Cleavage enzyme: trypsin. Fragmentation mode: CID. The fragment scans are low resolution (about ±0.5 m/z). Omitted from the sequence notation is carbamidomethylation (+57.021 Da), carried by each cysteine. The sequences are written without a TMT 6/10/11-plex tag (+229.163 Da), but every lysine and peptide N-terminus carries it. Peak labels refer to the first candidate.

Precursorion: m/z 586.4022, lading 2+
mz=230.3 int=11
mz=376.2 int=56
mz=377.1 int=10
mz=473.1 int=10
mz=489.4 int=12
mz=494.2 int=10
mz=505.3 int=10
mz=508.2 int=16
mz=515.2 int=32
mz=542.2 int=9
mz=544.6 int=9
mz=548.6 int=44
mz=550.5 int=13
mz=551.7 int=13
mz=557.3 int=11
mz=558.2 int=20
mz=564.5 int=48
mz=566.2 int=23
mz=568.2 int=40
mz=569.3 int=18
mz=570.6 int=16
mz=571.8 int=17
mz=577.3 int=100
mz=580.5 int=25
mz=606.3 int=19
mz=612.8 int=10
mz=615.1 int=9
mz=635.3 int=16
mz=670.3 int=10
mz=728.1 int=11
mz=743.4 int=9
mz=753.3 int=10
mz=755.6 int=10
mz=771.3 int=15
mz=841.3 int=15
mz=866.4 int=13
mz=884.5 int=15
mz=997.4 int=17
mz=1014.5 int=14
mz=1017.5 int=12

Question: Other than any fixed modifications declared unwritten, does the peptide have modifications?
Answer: No, nothing to report.

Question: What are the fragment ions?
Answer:
* 615.1 = y(5)
* 841.3 = y(7) +LL
* 557.3 = b(3) +TLL
* 670.3 = b(4) +L
* 771.3 = b(5) +T
* 884.5 = b(6) +I
* 997.4 = b(7) +L
* 753.3 = b(5)-18
* 866.4 = b(6)-18
* 577.3 = precursor-18^2+

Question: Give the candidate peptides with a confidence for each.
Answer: TLLLTILR
Conf.: secure

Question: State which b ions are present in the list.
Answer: b3, b4, b5, b6 and b7.

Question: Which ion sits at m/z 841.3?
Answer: The signal at m/z 841.3 corresponds to y(7), namely the last 7 residues (LLLTILR), charge 1+.